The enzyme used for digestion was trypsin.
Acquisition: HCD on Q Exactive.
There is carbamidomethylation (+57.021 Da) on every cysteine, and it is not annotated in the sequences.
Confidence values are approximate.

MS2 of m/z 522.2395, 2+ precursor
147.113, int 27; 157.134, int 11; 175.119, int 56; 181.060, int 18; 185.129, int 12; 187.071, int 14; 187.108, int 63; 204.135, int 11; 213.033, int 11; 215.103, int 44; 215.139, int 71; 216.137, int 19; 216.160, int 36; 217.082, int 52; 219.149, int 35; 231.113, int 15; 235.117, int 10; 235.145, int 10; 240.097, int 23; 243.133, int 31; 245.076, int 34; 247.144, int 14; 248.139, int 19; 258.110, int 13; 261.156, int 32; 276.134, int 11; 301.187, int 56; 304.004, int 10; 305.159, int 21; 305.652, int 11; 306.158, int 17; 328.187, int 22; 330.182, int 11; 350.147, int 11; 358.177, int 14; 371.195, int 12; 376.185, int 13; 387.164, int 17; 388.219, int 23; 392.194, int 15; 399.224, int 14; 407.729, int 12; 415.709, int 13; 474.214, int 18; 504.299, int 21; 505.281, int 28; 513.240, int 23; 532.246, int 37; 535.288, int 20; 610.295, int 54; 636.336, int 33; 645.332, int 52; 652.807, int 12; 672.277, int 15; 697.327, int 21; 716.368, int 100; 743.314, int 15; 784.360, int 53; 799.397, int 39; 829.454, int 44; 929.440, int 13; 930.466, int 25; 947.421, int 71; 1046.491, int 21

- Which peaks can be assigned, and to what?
  147.11 (y1 +K), 204.14 (y2 +G), 301.19 (y3 +P), 388.22 (y4 +S), 535.29 (y5 +F), 636.34 (y6 +T), 799.40 (y7 +Y), 245.08 (b2 +DE), 187.11 (y2-NH3), 371.20 (y4-NH3), 217.08 (a2)

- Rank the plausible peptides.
  - DEYTFSPGK, very high, 99%
Probable second peptide in the scan: IEQFVYSSPHDNK (3+), giving 243.13 (b2), 261.16 (y2), 376.19 (y3), 513.24 (y4), 610.30 (y5), 697.33 (y6), 784.36 (y7), 947.42 (y8), 1046.49 (y9)